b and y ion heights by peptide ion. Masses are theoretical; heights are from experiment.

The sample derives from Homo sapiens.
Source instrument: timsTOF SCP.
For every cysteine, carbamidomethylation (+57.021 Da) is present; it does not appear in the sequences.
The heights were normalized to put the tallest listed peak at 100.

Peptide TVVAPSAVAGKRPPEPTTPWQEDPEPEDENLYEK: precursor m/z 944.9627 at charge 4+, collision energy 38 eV
300.192 [37.2] (b3)
371.229 [51.2] (b4)
439.219 [70.1] (y3)
568.759 [100.0] (y9^2)
626.351 [46.3] (b7)
666.346 [34.8] (y5)
681.807 [82.3] (y11^2)
725.419 [53.0] (b8)
730.915 [59.1] (b15^2)
739.320 [51.8] (y12^2)
795.388 [40.8] (y6)
880.489 [64.0] (b18^2)
910.415 [28.7] (y7)
1009.437 [64.6] (y16^2)
1022.055 [45.1] (b20^2)
1039.458 [11.6] (y8)
1086.084 [44.5] (b21^2)
1136.511 [21.9] (y9)
1208.119 [54.9] (b23^2)
1321.167 [64.0] (b25^2)
1362.606 [46.9] (y11)

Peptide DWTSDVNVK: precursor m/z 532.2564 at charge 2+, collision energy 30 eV
246.181 [85.8] (y2)
302.114 [51.2] (b2)
403.161 [100.0] (b3)
459.293 [80.3] (y4)
574.320 [89.7] (y5)
661.352 [92.9] (y6)
762.399 [51.2] (y7)

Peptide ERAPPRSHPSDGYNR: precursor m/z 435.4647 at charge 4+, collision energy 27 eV
354.201 [81.3] (b6^2)
357.188 [32.7] (b3)
466.246 [41.5] (b8^2)
473.212 [5.3] (y8^2)
509.247 [54.4] (y4)
551.294 [100.0] (b5)
624.274 [19.9] (y5)
711.306 [32.7] (y6)
808.358 [39.2] (y7)

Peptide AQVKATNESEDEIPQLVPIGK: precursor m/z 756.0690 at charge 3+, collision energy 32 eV
299.171 [29.0] (b3)
414.271 [100.0] (y4)
426.271 [61.8] (y8^2)
427.266 [49.3] (b4)
465.238 [56.2] (b9^2)
482.813 [88.9] (y9^2)
513.340 [46.5] (y5)
529.759 [46.5] (b10^2)
587.273 [58.1] (b11^2)
599.351 [41.0] (b6)
626.424 [19.8] (y6)
651.794 [64.1] (b12^2)
708.336 [38.7] (b13^2)
713.394 [32.3] (b7)
754.482 [50.2] (y7)
842.437 [23.5] (b8)
851.535 [72.8] (y8)
926.968 [30.0] (b17^2)
929.469 [24.9] (b9)
964.619 [11.1] (y9)
975.494 [22.1] (b18^2)
1208.688 [21.7] (y11)
1302.581 [9.7] (b12)
1415.665 [5.1] (b13)

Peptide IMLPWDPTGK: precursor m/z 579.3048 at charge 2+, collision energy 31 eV
245.132 [30.3] (b2)
358.216 [40.0] (b3)
402.235 [84.6] (y4)
455.269 [27.1] (b4)
517.262 [31.1] (y5)
703.341 [37.5] (y6)
756.375 [18.6] (b6)
800.394 [100.0] (y7)
913.478 [12.9] (y8)
1044.518 [16.8] (y9)

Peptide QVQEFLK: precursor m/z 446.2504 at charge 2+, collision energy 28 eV
260.197 [57.7] (y2)
407.265 [100.0] (y3)
485.235 [77.4] (b4)
536.308 [34.5] (y4)
664.366 [49.4] (y5)
745.388 [27.4] (b6)
763.435 [53.6] (y6)

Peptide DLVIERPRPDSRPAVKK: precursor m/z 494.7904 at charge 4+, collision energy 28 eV
328.187 [43.2] (b3)
393.253 [85.8] (y7^2)
490.288 [71.6] (b8^2)
499.293 [48.6] (y9^2)
542.366 [35.5] (y5)
577.344 [100.0] (y10^2)
596.328 [83.1] (b10^2)
726.414 [61.2] (b6)

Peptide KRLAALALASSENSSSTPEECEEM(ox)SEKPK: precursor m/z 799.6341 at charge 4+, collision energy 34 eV
362.745 [59.1] (b7^2)
419.287 [82.5] (b8^2)
454.806 [96.5] (b9^2)
469.325 [49.1] (b4)
498.322 [100.0] (b10^2)
501.303 [5.3] (y4)
540.362 [69.0] (b5)
541.838 [45.0] (b11^2)
606.359 [81.9] (b12^2)
653.446 [41.5] (b6)
663.380 [99.4] (b13^2)
706.896 [56.2] (b14^2)
724.483 [50.3] (b7)
754.816 [87.2] (y12^2)
837.567 [52.6] (b8)
848.856 [53.8] (y14^2)
892.372 [78.4] (y15^2)
908.604 [30.4] (b9)
935.888 [18.1] (y16^2)
992.909 [32.7] (y17^2)
1100.946 [50.3] (y19^2)
1144.463 [38.0] (y20^2)
1179.981 [60.8] (y21^2)
1236.523 [43.3] (y22^2)

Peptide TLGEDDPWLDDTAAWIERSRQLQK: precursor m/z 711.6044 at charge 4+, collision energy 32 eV
215.139 [81.7] (b2)
272.160 [100.0] (b3)
631.257 [44.2] (b6)
743.418 [40.8] (y12^2)
851.455 [95.0] (y14^2)
908.969 [80.8] (y15^2)
914.389 [95.0] (b8)
965.511 [81.7] (y16^2)
1058.550 [17.5] (y17^2)

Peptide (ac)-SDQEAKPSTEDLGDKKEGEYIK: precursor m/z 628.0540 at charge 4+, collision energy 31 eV
245.077 [27.1] (b2)
260.197 [28.8] (y2)
351.159 [42.8] (b6^2)
373.135 [59.3] (b3)
423.260 [36.5] (y3)
433.735 [32.2] (y7^2)
497.782 [91.1] (y8^2)
502.178 [38.5] (b4)
573.215 [24.6] (b5)
583.806 [100.0] (y10^2)
609.324 [44.1] (y5)
640.348 [51.7] (y11^2)
697.862 [84.3] (y12^2)
701.310 [28.8] (b6)
738.367 [21.2] (y6)
762.383 [19.1] (y13^2)
812.907 [54.2] (y14^2)
822.373 [46.6] (b15^2)
856.423 [16.9] (y15^2)
866.462 [32.2] (y7)
904.949 [77.5] (y16^2)
968.997 [33.1] (y17^2)
986.443 [27.1] (b9)
994.557 [25.0] (y8)
1125.506 [29.7] (b20^2)

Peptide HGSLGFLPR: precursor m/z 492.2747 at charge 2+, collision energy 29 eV
272.172 [14.4] (y2)
282.120 [19.5] (b3)
385.256 [14.6] (y3)
395.204 [13.3] (b4)
452.225 [6.5] (b5)
532.324 [13.1] (y4)
589.346 [35.2] (y5)
599.294 [15.0] (b6)
702.430 [21.8] (y6)
712.378 [11.3] (b7)
789.462 [51.8] (y7)
809.430 [3.9] (b8)
846.483 [100.0] (y8)